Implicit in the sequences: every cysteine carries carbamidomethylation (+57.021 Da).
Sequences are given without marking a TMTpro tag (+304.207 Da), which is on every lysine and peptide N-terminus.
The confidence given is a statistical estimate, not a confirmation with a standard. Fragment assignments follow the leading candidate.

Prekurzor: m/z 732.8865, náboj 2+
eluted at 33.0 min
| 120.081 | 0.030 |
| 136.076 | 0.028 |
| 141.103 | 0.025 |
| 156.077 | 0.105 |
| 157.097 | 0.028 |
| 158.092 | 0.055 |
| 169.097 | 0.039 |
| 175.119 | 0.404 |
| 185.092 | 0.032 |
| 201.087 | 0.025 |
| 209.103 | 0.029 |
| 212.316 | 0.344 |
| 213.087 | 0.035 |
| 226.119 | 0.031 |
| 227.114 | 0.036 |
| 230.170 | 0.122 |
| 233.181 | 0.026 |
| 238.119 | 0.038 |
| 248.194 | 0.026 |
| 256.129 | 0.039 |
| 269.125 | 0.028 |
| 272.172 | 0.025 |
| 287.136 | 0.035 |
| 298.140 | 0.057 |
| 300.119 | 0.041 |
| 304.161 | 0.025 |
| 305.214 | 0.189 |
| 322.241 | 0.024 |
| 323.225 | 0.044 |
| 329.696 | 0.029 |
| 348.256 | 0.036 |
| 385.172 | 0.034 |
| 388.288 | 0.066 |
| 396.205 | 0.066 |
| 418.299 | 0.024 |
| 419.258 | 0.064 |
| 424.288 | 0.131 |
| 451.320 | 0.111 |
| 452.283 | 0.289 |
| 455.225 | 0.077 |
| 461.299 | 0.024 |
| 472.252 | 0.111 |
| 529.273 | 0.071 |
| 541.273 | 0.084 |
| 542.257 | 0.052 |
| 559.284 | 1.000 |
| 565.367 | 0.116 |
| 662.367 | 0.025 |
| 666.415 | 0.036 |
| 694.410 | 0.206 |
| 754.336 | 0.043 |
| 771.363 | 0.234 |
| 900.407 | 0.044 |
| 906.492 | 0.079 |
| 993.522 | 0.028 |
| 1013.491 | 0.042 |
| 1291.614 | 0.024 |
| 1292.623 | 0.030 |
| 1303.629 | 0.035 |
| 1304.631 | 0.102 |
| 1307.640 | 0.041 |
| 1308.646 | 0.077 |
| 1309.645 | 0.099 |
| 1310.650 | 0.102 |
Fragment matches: {"y1": 175.12, "y2": 304.16, "y4": 472.25, "y5": 559.28, "y7": 771.36, "y8": 900.41, "y9": 1013.49, "b1": 452.28, "b2": 565.37, "b3": 694.41, "b5": 906.49, "b6": 993.52, "y1-NH3": 158.09, "y2-NH3": 287.14, "y4-NH3": 455.23, "y5-H2O": 541.27, "y5-NH3": 542.26, "y7-NH3": 754.34, "a1": 424.29, "a3": 666.42, "internal PA-CO": 141.10, "internal SP-CO": 157.10, "internal PA": 169.10, "internal SP": 185.09, "internal AE": 201.09, "internal PD": 213.09, "internal SPA-H2O": 238.12, "internal SPA": 256.13, "internal PAE": 298.14, "internal PDS": 300.12, "internal SPAE": 385.17, "imm(F)": 120.08, "whole tag": 305.21}
Candidates, best first:
#1 FIEPDSPAER [almost certain, 99%]
Modified residues: only the fixed ones
Calculated monoisotopic mass: 1463.7581 Da
Intensity explained: 66%
Cleavages seen: 7 of 9
Protein: Glutamate receptor-interacting protein 2 (Grip2, Q9WTW1)
Measured neutral mass: 1463.758 Da

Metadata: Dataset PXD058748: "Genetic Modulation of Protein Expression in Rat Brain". Sample species: Rattus norvegicus. Experimental condition: material: whole brain. Digested with trypsin. Fragmentation was carried out by HCD, with Orbitrap Fusion as the instrument.